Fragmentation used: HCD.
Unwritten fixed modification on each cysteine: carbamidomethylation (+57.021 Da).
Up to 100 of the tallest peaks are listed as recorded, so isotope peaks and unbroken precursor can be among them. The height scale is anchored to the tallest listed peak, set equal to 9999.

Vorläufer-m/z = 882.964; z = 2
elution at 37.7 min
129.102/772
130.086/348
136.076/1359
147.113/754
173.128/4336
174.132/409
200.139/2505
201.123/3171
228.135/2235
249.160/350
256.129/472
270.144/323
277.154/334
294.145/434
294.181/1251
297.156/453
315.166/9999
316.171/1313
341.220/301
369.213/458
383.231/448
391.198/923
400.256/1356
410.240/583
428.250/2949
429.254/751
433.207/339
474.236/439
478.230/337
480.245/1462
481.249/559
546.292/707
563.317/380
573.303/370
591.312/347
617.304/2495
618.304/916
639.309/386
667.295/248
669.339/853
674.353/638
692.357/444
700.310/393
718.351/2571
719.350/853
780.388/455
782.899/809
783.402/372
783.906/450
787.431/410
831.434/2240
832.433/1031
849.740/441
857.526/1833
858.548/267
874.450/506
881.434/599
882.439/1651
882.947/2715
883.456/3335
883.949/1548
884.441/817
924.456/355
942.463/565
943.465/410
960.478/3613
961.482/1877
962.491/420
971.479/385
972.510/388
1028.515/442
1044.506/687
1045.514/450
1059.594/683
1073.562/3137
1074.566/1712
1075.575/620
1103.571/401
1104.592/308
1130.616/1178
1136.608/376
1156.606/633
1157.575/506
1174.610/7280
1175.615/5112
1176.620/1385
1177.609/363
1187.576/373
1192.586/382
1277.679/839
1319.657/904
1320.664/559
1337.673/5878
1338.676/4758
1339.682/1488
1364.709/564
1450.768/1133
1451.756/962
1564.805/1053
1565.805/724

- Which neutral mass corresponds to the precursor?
  The value is 1763.913 Da, the product of (m/z − 1.00728) and 2.

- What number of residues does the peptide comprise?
  Number of residues: 15.

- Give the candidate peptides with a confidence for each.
  SINLYTIELTHGEFK
Certainty: 99%

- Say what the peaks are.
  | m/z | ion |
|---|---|
| 129.102 | y1-H2O |
| 130.086 | y1-NH3 |
| 136.076 | imm(Y) |
| 147.113 | y1 |
| 173.128 | a2 |
| 174.132 | a2 13C |
| 200.139 | int(IN-CO) |
| 201.123 | b2 |
| 228.135 | int(IN) |
| 277.154 | y2-NH3 |
| 294.181 | y2 |
| 297.156 | b3-H2O |
| 315.166 | b3 |
| 316.171 | b3 13C |
| 341.220 | int(INL) |
| 391.198 | int(NLY) |
| 400.256 | a4 |
| 410.240 | b4-H2O |
| 428.250 | b4 |
| 429.254 | b4 13C |
| 480.245 | y4 |
| 481.249 | y4 13C |
| 563.317 | a5 |
| 573.303 | b5-H2O |
| 591.312 | b5 |
| 617.304 | y5 |
| 618.304 | y5 13C |
| 669.339 | y11²⁺ |
| 674.353 | b6-H2O |
| 692.357 | b6 |
| 718.351 | y6 |
| 719.350 | y6 13C |
| 782.899 | y13²⁺ |
| 783.402 | y13²⁺ 13C |
| 783.906 | y13²⁺ 13C2 |
| 787.431 | b7-H2O |
| 831.434 | y7 |
| 832.433 | y7 13C |
| 874.450 | precursor-NH3²⁺ |
| 942.463 | y8-H2O |
| 943.465 | y8-H2O 13C |
| 960.478 | y8 |
| 961.482 | y8 13C |
| 962.491 | y8 13C2 |
| 1073.562 | y9 |
| 1074.566 | y9 13C |
| 1075.575 | y9 13C2 |
| 1130.616 | b10-H2O |
| 1156.606 | y10-H2O |
| 1157.575 | y10-NH3 |
| 1174.610 | y10 |
| 1175.615 | y10 13C |
| 1176.620 | y10 13C2 |
| 1319.657 | y11-H2O |
| 1320.664 | y11-H2O 13C |
| 1337.673 | y11 |
| 1338.676 | y11 13C |
| 1339.682 | y11 13C2 |
| 1450.768 | y12 |
| 1564.805 | y13 |
| 1565.805 | y13 13C |